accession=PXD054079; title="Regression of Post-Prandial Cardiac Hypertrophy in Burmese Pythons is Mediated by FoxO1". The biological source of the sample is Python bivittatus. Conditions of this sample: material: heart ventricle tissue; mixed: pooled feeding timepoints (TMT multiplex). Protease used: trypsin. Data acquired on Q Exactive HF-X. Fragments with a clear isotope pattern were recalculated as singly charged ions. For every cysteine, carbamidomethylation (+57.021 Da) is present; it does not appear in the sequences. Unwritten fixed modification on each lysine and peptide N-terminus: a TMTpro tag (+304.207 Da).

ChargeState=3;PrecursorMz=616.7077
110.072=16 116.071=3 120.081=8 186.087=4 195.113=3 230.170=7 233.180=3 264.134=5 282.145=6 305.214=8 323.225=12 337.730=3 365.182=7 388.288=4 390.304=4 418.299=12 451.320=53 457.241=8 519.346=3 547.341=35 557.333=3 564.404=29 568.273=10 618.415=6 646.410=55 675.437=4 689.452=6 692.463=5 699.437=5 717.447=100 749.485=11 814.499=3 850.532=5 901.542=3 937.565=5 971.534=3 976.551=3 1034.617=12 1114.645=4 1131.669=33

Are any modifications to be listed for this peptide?
No, none.

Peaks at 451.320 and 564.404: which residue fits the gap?
The step is 113.084; leucine or isoleucine (L/I) has residue mass 113.084 and matches it.

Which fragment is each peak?
internal GQ 186.087 | internal PP 195.113 | internal PPS-H2O 264.134 | internal PPS 282.145 | cleaved tag 305.214 | a1 390.304 | b1 418.299 | y1 451.320 | a2 519.346 | b2 547.341 | y8-H2O²⁺ 557.333 | y2 564.404 | internal PPSTGQ 568.273 | a3 618.415 | b3 646.410 | y3-NH3 675.437 | a4 689.452 | y3 692.463 | b4-H2O 699.437 | b4 717.447 | y4 749.485 | b5 814.499 | y5 850.532 | y6 937.565 | y7 1034.617 | y8-NH3 1114.645 | y8 1131.669

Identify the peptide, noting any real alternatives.
LEVAPPSTGQLK
Estimated confidence: near certain, 99%

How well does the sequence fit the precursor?
The m/z should be 616.7077 in theory, so the error is 0.0 ppm.

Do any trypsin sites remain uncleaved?
None.